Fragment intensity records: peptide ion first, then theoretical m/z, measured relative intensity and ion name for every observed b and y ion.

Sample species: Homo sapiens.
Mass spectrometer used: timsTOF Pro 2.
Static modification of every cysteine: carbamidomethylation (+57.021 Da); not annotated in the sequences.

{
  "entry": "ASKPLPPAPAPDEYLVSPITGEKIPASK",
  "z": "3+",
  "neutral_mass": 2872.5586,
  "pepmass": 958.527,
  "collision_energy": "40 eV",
  "mz_array": [402.235,497.308,614.351,1140.662,1189.136,1245.678,1271.663,1294.205],
  "intensity_array": [73,83,79,68,90,84,100,86],
  "ion": ["y4+","b5+","y12++","y11+","y23++","y24++","b13+","y25++"]
}

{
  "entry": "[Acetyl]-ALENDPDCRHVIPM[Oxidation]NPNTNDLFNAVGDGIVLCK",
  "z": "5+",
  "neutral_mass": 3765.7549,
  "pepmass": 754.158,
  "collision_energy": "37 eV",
  "mz_array": [307.143,420.228,480.763,519.296,689.401,804.428,861.450,960.518,1031.555,1209.593],
  "intensity_array": [76,67,97,96,100,59,97,20,41,73],
  "ion": ["y2+","y3+","y9++","y4+","y6+","y7+","y8+","y9+","y10+","y22++"]
}

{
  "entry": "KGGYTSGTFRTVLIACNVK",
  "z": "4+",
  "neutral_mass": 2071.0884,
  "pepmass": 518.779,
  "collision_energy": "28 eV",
  "mz_array": [246.181,352.692,406.208,520.255,528.267,578.791,587.342,591.292,594.288,628.325,651.310,660.876,684.867,704.376,711.400,739.911,741.409,752.357,817.460,1156.575],
  "intensity_array": [46,8,32,43,44,51,51,60,31,52,19,53,100,29,31,40,29,35,36,8],
  "ion": ["y2+","y6++","b4+","y4+","b10++","b11++","y10++","y5+","b6+","b12++","b7+","y11++","b13++","y6+","y12++","y13++","b14++","b8+","y7+","b11+"]
}

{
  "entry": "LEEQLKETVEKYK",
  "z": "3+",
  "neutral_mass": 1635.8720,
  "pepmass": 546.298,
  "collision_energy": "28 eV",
  "mz_array": [243.134,310.176,333.695,371.211,372.177,384.219,438.271,486.256,500.235,512.787,567.314,569.329,633.359,664.359,666.382,697.880,741.414,745.891,762.401,767.430,870.457,896.472,971.504,1024.567,1137.651,1199.615],
  "intensity_array": [39,22,27,32,24,29,17,22,23,28,29,45,34,24,17,100,21,27,74,10,36,13,14,10,7,9],
  "ion": ["b2+","y2+","y5++","b6++","b3+","y6++","y3+","b8++","b4+","y8++","y4+","y9++","y10++","b11++","y5+","y11++","b6+","b12++","y12++","y6+","b7+","y7+","b8+","y8+","y9+","b10+"]
}

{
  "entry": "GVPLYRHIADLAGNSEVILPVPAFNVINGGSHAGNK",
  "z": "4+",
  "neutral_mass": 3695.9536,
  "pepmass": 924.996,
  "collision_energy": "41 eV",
  "mz_array": [318.177,364.178,367.234,389.214,412.232,421.199,468.774,477.741,504.293,526.273,527.275,530.297,561.806,584.297,613.305,618.348,653.867,657.831,670.327,682.378,686.398,727.348,739.399,741.876,782.915,791.410,823.457,839.937,841.391,847.436,896.479,896.971,936.541,953.021,953.513,954.475,1002.555,1007.578,1010.055,1053.544,1058.581,1067.076,1108.115,1110.592,1122.605,1167.587,1167.614,1192.160,1196.124,1231.643,1235.690,1265.694,1288.185,1306.727,1314.655,1322.716,1345.698,1363.748,1372.250,1381.217,1385.692,1428.792,1437.759,1477.791,1482.745,1485.814,1581.813,1678.866],
  "intensity_array": [7,10,10,14,16,13,11,13,11,10,13,4,22,11,8,40,50,18,13,26,14,23,32,100,43,10,5,88,44,63,57,70,5,24,89,62,21,9,63,14,10,16,33,25,12,25,8,18,9,8,6,10,7,9,3,5,5,10,8,6,5,8,1,5,12,8,4,7],
  "ion": ["y3+","y8++","b4+","y4+","b7++","y9++","b8++","y10++","b9++","y5+","y11++","b5+","b10++","y12++","y6+","b11++","b12++","y13++","y7+","b13++","b6+","y8+","b14++","y15++","b15++","y16++","b7+","y17++","y9+","b16++","y18++","b17++","b8+","y19++","b18++","y10+","y20++","b9+","b19++","y11+","b20++","y21++","b21++","y22++","b10+","y12+","y23++","b23++","y24++","y25++","b11+","b24++","y26++","b12+","y13+","b25++","y27++","b13+","b26++","y28++","y14+","b27++","y29++","b14+","y15+","b28++","y16+","y17+"]
}

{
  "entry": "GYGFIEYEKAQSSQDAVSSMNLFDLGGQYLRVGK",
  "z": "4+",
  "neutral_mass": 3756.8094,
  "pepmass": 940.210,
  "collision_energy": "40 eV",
  "mz_array": [425.182,538.266,603.336,667.309,733.412,735.451,794.868,830.372,852.381,855.953,887.900,899.469,920.531,937.434,942.985,977.553,992.520,1028.038,1085.552,1090.637,1149.581,1158.547,1193.097,1236.613,1336.161,1352.732,1400.208],
  "intensity_array": [62,63,56,33,52,40,57,40,59,54,60,56,51,62,59,57,100,61,56,58,43,52,52,75,54,33,7],
  "ion": ["b4+","b5+","y11++","b6+","y13++","y6+","b14++","b7+","b15++","y15++","b16++","y16++","y8+","b17++","y17++","y9+","y18++","y19++","y20++","y10+","y21++","b10+","y22++","y23++","y25++","y12+","y26++"]
}

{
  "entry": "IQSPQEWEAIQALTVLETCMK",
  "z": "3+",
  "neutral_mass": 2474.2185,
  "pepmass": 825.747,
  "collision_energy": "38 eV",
  "mz_array": [242.150,329.182,391.183,438.184,440.717,539.232,554.293,583.301,647.331,668.274,683.336,781.358,803.913,869.415,880.427,896.952,961.474,981.474,998.458,1069.495,1094.558,1117.545,1165.596,1182.579,1293.654,1310.638,1381.675,1494.759,1595.806],
  "intensity_array": [38,42,39,25,28,25,29,37,16,56,63,100,29,18,87,26,28,67,21,20,37,45,18,15,21,18,23,15,13],
  "ion": ["b2+","b3+","y6++","y3+","y7++","y4+","b5+","y10++","y11++","y5+","b6+","y6+","y14++","b7+","y7+","y15++","y16++","y8+","b8+","b9+","y9+","y19++","y10+","b10+","y11+","b11+","b12+","b13+","b14+"]
}

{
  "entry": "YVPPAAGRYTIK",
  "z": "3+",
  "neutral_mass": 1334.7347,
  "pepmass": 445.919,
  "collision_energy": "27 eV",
  "mz_array": [263.139,440.256,488.782,537.309,737.430,808.468,879.505,976.557],
  "intensity_array": [25,42,76,100,35,26,60,98],
  "ion": ["b2+","y8++","y9++","y10++","y6+","y7+","y8+","y9+"]
}

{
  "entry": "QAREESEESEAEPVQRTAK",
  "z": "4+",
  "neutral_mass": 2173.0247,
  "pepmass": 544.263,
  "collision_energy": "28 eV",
  "mz_array": [351.164,400.243,415.686,475.299,485.247,500.283,523.723,564.804,603.357,608.320,614.289,623.763,672.841,701.321,702.426,737.363,780.879,799.478,830.364],
  "intensity_array": [64,100,61,52,87,68,62,91,63,83,36,31,97,38,34,60,72,74,87],
  "ion": ["b6++","y7++","b7++","y4+","b4+","y9++","b9++","y10++","y5+","y11++","b5+","b11++","y12++","b6+","y6+","y13++","y14++","y7+","b7+"]
}

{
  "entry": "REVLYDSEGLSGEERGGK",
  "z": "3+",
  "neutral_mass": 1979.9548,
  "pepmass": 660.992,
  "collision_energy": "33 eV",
  "mz_array": [366.685,385.219,410.201,432.217,466.743,495.254,498.303,525.249,546.299,559.775,581.791,603.291,625.307,660.805,661.367,675.342,732.363,776.394,819.396,863.426,932.480,989.501,992.468,1049.490,1118.544,1162.574],
  "intensity_array": [91,64,61,50,65,99,51,55,17,48,37,68,44,86,32,33,51,20,22,59,21,36,36,100,22,36],
  "ion": ["y7++","b3+","y8++","b7++","y9++","y10++","b4+","b9++","y5+","y11++","b10++","y12++","b11++","y13++","b5+","y6+","y7+","b6+","y8+","b7+","y9+","y10+","b8+","b9+","y11+","b10+"]
}

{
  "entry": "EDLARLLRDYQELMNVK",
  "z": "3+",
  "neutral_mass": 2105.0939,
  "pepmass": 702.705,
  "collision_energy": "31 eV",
  "mz_array": [360.224,541.801,704.866,733.391,761.408,808.426,861.450,873.946,930.967,980.501,1139.540],
  "intensity_array": [77,97,100,38,47,83,17,96,89,40,62],
  "ion": ["y3+","b9++","y11++","y6+","y12++","b13++","y7+","b14++","b15++","b16++","y9+"]
}

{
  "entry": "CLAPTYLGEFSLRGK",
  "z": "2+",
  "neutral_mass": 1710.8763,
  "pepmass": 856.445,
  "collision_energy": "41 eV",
  "mz_array": [274.122,345.159,360.235,473.319,543.260,560.352,706.323,707.420,819.407,836.462,893.484,1005.471,1006.568,1169.631,1367.732,1438.769],
  "intensity_array": [52,100,49,24,47,40,39,42,96,22,43,49,46,44,63,25],
  "ion": ["b2+","b3+","y3+","y4+","b5+","y5+","b6+","y6+","b7+","y7+","y8+","b9+","y9+","y10+","y12+","y13+"]
}